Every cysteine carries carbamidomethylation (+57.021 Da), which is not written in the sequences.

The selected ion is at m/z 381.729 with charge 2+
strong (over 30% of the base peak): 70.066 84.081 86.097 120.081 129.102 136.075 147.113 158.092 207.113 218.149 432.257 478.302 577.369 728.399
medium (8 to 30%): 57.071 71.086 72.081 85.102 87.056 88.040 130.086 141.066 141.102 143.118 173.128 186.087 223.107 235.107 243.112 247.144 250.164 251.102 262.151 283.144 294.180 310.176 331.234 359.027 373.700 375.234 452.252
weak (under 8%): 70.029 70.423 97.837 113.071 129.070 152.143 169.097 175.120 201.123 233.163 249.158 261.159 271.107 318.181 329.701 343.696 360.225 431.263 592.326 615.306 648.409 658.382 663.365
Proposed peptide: NAVFIAK
ID confidence: 99%
Alternative assignments: none in contention
PTMs: none; Molecular formula: C36H59N9O9; Monoisotopic mass: 761.4436 Da; Bond coverage: 6 of 6; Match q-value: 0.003; Observed mass: 761.443 Da; Order not fixed by the main ion series: none
Explained peaks: 147.113 y(1), 120.081 F immonium, 86.097 L/I immonium, 478.302 y(4), 158.092 a(2), 129.102 y(1)-H2O, 218.149 y(2), 84.081 K-NH3 immonium, 577.369 y(5), 87.056 a(1), 72.081 V immonium, 130.086 y(1)-NH3, 186.087 b(2), 331.234 y(3), 247.144 VF internal, 261.159 FI internal, 648.409 y(6), 233.163 FI-CO internal, 360.225 VFI internal, 201.123 y(2)-NH3, 431.263 AVFI internal, 318.181 AVF internal

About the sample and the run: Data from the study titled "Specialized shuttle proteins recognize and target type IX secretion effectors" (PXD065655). Sample species: Flavobacterium johnsoniae. Digest: trypsin. Source instrument: Q Exactive Plus. Charge deconvolution was applied to those fragments whose charge was readable.